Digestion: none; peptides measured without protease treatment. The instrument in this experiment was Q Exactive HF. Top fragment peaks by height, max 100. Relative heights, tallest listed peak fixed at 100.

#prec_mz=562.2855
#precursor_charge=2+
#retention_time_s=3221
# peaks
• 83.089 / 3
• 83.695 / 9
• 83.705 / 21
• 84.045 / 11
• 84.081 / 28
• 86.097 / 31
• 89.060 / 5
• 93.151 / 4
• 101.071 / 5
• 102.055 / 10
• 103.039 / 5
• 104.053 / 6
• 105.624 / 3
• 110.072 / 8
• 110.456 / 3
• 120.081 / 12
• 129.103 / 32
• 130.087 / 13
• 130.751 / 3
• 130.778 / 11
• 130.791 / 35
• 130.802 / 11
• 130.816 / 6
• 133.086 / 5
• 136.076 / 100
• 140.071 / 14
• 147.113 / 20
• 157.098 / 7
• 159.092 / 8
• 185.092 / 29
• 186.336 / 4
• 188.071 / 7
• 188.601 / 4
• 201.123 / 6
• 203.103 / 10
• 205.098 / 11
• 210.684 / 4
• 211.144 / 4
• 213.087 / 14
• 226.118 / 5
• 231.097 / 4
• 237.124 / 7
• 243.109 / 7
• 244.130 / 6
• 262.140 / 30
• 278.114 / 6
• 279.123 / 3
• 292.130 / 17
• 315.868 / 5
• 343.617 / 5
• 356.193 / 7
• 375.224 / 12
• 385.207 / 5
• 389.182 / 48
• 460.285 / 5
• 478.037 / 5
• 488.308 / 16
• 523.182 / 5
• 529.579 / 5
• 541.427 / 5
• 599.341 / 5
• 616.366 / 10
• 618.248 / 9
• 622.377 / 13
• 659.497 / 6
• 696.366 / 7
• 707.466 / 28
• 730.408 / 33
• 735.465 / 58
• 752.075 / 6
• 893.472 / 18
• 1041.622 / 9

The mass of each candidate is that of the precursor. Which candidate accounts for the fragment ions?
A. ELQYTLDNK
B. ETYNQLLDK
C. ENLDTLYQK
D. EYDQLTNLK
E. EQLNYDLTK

Choose B, ETYNQLLDK. Matched b and y fragment ions: 1 for A, 8 for B, 1 for C, 1 for D and 1 for E.

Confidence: 99%
Assigned peaks: E-H2O immonium = 84.045, K-NH3 immonium = 84.081, L/I immonium = 86.097, Q immonium = 101.071, a1 = 102.055, y1-H2O = 129.103, y1-NH3 = 130.087, Y immonium = 136.076, y1 = 147.113, a2 = 203.103, b2-H2O = 213.087, b2 = 231.097, y2-H2O = 244.130, y2 = 262.140, internal-NQL = 356.193, y3 = 375.224, y4 = 488.308, y5-NH3 = 599.341, y5 = 616.366, b5-H2O = 618.248, y6 = 730.408, y7 = 893.472